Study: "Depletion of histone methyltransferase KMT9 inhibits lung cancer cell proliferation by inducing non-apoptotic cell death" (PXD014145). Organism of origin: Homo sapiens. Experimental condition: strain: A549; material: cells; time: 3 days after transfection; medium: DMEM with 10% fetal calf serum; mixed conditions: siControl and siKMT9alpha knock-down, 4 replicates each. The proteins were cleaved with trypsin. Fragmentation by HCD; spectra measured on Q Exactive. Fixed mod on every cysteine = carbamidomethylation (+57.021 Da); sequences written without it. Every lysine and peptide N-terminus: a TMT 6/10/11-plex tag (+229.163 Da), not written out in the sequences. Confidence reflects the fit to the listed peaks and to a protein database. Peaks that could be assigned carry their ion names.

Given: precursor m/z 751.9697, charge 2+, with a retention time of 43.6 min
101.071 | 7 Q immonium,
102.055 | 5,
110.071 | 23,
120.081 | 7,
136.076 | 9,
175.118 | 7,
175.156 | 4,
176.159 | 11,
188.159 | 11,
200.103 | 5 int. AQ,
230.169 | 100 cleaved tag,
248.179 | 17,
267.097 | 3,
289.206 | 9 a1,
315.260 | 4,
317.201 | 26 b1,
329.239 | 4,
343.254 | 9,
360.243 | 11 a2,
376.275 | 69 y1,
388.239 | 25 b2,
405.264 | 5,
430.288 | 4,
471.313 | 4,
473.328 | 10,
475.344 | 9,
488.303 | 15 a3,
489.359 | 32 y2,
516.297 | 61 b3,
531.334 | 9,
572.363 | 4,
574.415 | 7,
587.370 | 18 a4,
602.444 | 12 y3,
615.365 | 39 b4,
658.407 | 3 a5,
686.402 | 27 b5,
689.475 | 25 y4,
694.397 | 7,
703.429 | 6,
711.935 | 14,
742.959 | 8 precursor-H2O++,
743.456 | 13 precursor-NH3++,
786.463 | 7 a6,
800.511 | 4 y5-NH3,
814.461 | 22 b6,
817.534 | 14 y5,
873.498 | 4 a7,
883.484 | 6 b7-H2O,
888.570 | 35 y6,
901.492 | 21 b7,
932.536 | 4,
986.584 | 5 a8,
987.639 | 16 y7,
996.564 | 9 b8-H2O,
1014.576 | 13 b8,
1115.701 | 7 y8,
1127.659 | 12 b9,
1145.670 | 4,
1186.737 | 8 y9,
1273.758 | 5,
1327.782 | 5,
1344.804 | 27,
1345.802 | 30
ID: SAQVAQSLLK
Match confidence: 99%
Next best: none
Modified residues: only the fixed ones; Molecular formula: C61[13C]8H121N15[15N]2O19; Calculated monoisotopic mass: 1501.9234 Da; Mass error: +1.0 ppm; Explained intensity: 72%; Cleavages seen: 9 of 9; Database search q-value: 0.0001; From protein: Midasin (MDN1, Q9NU22); Position in protein: 3361-3370; Measured neutral mass: 1501.925 Da; Order not shown by the fragments: none